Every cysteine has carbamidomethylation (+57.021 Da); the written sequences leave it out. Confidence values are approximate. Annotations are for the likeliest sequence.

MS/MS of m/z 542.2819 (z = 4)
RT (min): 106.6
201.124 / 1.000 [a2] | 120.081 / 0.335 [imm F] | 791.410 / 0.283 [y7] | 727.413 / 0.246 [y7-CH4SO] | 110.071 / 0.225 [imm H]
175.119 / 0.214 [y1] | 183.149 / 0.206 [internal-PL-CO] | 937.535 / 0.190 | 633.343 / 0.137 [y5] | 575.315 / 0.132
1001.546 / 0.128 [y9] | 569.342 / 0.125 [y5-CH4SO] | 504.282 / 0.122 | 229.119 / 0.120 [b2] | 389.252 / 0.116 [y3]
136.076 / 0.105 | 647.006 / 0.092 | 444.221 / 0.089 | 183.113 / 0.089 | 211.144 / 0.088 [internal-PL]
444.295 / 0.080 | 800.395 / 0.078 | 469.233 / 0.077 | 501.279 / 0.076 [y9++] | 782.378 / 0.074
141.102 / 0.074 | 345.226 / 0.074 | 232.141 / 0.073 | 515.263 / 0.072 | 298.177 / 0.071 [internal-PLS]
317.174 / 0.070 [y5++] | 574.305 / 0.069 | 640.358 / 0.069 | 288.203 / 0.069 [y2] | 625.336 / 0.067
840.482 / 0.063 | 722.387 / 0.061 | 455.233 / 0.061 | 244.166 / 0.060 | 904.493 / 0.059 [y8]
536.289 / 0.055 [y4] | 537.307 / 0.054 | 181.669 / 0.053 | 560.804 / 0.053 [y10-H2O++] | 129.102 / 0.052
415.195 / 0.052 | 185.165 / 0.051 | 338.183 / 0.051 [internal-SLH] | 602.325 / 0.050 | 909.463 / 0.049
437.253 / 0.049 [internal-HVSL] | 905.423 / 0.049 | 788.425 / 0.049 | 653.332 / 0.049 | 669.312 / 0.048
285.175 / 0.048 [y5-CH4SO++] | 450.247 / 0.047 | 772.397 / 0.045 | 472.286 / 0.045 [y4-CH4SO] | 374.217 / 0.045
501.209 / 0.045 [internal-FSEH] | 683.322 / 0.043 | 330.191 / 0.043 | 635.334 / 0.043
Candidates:
  DLFSEHVSLHPLSAPM[Oxidation]TLR [very high]
Modifications: oxidation on M16
Chemical formula: C96H152N26O29S
Calculated mass: 2165.0939 Da
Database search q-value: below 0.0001
Protein match: Probable inactive lipase Rv1592c (Rv1592c, P9WK89)
Measured neutral mass: 2165.098 Da
Order not fixed by the main ion series: D1-L2, F3-H10, S13-A14

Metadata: The origin of the sample is Mycobacterium tuberculosis H37Rv. The study uses induction of the ribosome-stalling toxin VapC4 in Mycobacterium tuberculosis to find newly synthesized proteins and help annotate open reading frames. A vapC4 expression plasmid was induced (or not) with anhydrotetracycline in a parental strain and a vapBC4 deletion strain, and nascent proteins were labelled and enriched. Cultures induced with anhydrotetracycline 36 h, labelled with azidohomoalanine 12 h; newly synthesized proteins captured on alkyne click-chemistry resin, on-column trypsin digestion; label-free LC-MS/MS on Orbitrap Eclipse. Enzymatic digestion was performed using trypsin. The data come from Orbitrap Eclipse.